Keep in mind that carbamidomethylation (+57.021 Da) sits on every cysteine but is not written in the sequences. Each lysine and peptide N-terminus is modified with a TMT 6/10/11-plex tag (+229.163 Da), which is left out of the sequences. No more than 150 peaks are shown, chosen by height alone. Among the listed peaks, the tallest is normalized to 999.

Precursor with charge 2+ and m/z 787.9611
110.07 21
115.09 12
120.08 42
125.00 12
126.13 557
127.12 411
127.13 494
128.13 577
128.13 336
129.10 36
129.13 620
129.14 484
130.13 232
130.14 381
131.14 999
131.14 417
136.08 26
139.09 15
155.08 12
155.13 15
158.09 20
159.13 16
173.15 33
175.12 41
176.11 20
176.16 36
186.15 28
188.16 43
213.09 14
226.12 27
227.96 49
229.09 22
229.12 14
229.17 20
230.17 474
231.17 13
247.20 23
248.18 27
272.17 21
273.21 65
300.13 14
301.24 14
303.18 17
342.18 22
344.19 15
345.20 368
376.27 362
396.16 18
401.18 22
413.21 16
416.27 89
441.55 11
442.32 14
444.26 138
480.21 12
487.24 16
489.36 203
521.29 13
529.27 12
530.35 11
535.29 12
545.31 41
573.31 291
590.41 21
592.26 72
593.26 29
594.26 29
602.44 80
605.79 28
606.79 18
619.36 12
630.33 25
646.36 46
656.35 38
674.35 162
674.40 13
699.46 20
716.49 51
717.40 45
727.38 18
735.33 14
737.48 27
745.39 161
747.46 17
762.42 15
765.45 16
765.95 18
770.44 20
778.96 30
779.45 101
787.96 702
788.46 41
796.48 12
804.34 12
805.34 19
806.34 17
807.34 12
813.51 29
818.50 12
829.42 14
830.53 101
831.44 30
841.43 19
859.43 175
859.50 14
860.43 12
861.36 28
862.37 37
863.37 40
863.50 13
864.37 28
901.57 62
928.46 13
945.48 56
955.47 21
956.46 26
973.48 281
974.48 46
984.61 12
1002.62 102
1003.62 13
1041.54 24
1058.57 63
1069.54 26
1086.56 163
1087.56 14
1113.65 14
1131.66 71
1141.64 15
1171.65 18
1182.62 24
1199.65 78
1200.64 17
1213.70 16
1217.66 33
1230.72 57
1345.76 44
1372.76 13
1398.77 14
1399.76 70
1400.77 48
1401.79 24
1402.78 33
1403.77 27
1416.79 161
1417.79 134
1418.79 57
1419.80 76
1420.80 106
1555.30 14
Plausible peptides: {"DVETANNLLK": 0.99}
Modified residues: only the fixed ones; Monoisotopic mass: 1573.9081 Da; Explained intensity: 82%; Protein: Karst, isoform E (kst, A8JNJ6); Protein positions: 1268-1277; Precursor neutral mass: 1573.908 Da; Order taken from the database: none
Labelled peaks:
126.13: reporter
127.12: reporter
127.13: reporter
128.13: reporter
128.13: reporter
129.13: reporter
129.14: reporter
130.13: reporter
130.14: reporter
131.14: reporter
131.14: reporter
229.09: internal NN
229.12: internal VE
230.17: cleaved tag
231.17: cleaved tag M+1
300.13: internal ANN
342.18: internal NNL
345.20: b1
376.27: y1
401.18: internal TANN
413.21: internal ANNL
416.27: a2
444.26: b2
489.36: y2
545.31: a3
573.31: b3
602.44: y3
646.36: a4
656.35: b4-H2O
674.35: b4
699.46: y4-NH3
716.49: y4
717.40: a5
727.38: b5-H2O
745.39: b5
778.96: prec-H2O++
779.45: prec-NH3++
787.96: prec++
788.46: prec++ M+1
813.51: y5-NH3
830.53: y5
831.44: a6
841.43: b6-H2O
859.43: b6
901.57: y6
945.48: a7
955.47: b7-H2O
956.46: b7-NH3
973.48: b7
974.48: b7 M+1
984.61: y7-H2O
1002.62: y7
1003.62: y7 M+1
1058.57: a8
1069.54: b8-NH3
1086.56: b8
1087.56: b8 M+1
1113.65: y8-H2O
1131.66: y8
1171.65: a9
1182.62: b9-NH3
1199.65: b9
1213.70: y9-NH3
1230.72: y9

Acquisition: The sample analysed here came from Drosophila melanogaster. Protease for the digest: trypsin. The mass spectrometer used was Orbitrap Fusion, with HCD as the fragmentation method.